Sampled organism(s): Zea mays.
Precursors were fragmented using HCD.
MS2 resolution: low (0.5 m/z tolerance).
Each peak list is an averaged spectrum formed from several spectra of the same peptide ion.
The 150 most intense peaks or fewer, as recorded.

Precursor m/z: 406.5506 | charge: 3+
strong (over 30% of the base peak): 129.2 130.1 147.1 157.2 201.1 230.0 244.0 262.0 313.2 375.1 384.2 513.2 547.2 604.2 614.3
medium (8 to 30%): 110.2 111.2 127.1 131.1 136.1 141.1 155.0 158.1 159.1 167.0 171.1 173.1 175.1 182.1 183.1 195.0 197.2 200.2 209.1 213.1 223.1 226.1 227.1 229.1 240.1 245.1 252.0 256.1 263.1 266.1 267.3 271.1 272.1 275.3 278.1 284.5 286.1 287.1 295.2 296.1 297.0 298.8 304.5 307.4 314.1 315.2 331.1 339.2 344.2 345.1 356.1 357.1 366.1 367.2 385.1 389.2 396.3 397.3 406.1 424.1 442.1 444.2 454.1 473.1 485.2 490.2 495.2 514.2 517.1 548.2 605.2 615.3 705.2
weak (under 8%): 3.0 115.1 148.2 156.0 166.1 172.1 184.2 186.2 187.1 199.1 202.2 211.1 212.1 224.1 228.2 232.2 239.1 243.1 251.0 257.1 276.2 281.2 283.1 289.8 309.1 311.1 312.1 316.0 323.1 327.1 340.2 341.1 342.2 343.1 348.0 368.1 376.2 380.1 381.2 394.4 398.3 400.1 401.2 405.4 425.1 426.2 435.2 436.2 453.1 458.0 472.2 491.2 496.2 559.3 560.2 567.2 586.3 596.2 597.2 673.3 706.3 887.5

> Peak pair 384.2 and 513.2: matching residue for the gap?
gap=129.0; residue=glutamate (E); residue mass=129.0

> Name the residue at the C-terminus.
Lysine, symbol K.

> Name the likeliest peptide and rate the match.
KALAETGGDIDK
Confidence in the match: 99%

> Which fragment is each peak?
y1	147.1
b3²⁺	157.2
y2-H2O	244.0
y2	262.0
b3-H2O	295.2
b3-NH3	296.1
b3	313.2
b4-NH3	367.2
b4-NH3 13C	368.1
y3	375.1
y3 13C	376.2
b4	384.2
b4 13C	385.1
y4-H2O	472.2
y4-NH3	473.1
y4	490.2
y4 13C	491.2
b5-H2O	495.2
b5	513.2
b5 13C	514.2
y5	547.2
y5 13C	548.2
y6	604.2
y6 13C	605.2
b6	614.3
b6 13C	615.3
y7	705.2
y7 13C	706.3

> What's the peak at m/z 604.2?
Ion y6 is the peak at m/z 604.2: the last 6 residues (GGDIDK), charge 1+.

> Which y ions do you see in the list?
y1, y2, y3, y4, y5, y6 and y7.

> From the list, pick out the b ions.
b3, b4, b5 and b6.